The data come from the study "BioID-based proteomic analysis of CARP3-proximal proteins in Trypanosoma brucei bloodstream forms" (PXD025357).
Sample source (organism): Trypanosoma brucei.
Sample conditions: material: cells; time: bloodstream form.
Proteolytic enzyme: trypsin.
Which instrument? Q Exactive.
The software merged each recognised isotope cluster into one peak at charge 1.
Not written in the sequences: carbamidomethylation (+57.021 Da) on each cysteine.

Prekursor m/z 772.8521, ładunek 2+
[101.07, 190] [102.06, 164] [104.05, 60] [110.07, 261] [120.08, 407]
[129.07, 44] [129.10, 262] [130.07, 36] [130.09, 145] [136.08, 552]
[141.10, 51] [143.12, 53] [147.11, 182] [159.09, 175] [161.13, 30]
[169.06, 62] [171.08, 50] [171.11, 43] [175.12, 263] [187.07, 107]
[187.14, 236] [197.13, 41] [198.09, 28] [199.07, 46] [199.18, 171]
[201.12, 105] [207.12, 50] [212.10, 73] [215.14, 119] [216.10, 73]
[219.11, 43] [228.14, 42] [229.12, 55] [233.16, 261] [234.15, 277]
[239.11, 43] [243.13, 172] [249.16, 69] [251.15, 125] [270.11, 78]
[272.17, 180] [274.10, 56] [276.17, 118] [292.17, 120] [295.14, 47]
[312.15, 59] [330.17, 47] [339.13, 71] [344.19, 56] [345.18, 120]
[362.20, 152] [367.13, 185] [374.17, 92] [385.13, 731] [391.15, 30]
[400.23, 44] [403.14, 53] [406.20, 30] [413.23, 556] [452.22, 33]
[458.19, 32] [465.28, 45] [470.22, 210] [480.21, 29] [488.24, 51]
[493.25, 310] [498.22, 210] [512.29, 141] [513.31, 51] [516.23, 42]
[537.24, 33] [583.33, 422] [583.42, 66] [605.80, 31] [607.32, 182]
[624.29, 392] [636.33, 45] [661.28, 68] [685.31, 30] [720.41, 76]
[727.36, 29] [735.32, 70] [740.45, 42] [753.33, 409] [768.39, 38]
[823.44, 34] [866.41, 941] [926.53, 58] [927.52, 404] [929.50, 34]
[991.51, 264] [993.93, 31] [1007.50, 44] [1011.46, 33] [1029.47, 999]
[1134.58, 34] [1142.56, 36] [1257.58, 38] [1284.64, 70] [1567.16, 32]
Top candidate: EGTDLYLEMMQSK
How sure: very high
Mods: none
Molecular formula: C65H105N15O24S2
Matched intensity: 54%
Precursor neutral mass: 1543.690 Da
Order not shown by the fragments: E1-G2
Fragment matches: 101.07: imm. Q; 102.06: a1; 104.05: imm. M; 129.10: y1-H2O; 130.09: y1-NH3; 136.08: imm. Y; 147.11: y1; 169.06: b2-H2O; 187.07: b2; 198.09: QS-H2O internal; 201.12: DL-CO internal; 215.14: LE-CO internal; 216.10: QS internal; 229.12: DL internal; 234.15: y2; 243.13: LE internal; 270.11: b3-H2O; 274.10: GTD internal; 312.15: TDL-H2O internal; 330.17: TDL internal; 344.19: y3-H2O; 345.18: y3-NH3; 362.20: y3; 374.17: LEM internal; 385.13: b4-H2O; 391.15: MMQ internal; 403.14: b4; 406.20: YLE internal; 488.24: a5; 493.25: y4; 498.22: b5-H2O; 516.23: b5; 624.29: y5; 661.28: b6-H2O; 735.32: y6-H2O; 753.33: y6; 866.41: y7; 1011.46: y8-H2O; 1029.47: y8; 1142.56: y9; 1257.58: y10